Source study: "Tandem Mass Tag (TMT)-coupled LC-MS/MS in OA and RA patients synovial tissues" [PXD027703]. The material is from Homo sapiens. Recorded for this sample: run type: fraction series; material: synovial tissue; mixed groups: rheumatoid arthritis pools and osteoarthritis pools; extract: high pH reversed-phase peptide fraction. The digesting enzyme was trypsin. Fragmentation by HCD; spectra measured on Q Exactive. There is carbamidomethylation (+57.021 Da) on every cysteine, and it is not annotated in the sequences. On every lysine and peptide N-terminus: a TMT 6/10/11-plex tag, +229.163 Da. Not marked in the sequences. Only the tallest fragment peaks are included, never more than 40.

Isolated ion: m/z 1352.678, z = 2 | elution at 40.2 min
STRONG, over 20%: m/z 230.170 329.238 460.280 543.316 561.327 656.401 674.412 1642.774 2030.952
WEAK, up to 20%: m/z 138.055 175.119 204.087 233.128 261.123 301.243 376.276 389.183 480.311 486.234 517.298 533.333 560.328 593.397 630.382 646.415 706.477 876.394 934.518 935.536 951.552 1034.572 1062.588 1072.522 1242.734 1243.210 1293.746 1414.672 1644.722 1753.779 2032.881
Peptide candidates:
1) VMTIPYQPMPASSPVICAGGQDR	90%
Calculated mass: 2703.3386 Da
Intensity explained: 82%
Species: Homo sapiens
Measured neutral mass: 2703.341 Da
Residues the ladder does not order: P5-Q7, P8-M9, P10-S13, P14-V15, I16-D22
Peaks accounted for: 561.33 = b3; 674.41 = b4; 230.17 = intact tag; 1642.77 = y16; 460.28 = b2; 329.24 = b1; 2030.95 = y19; 543.32 = b3-H2O; 656.40 = b4-H2O; 1414.67 = y14; 646.42 = a4; 301.24 = a1; 533.33 = a3; 175.12 = y1; 1062.59 = b7; 389.18 = internal PYQ; 1072.52 = y10; 233.13 = internal PY-CO; 876.39 = y8; 261.12 = internal PY; 486.23 = internal PYQP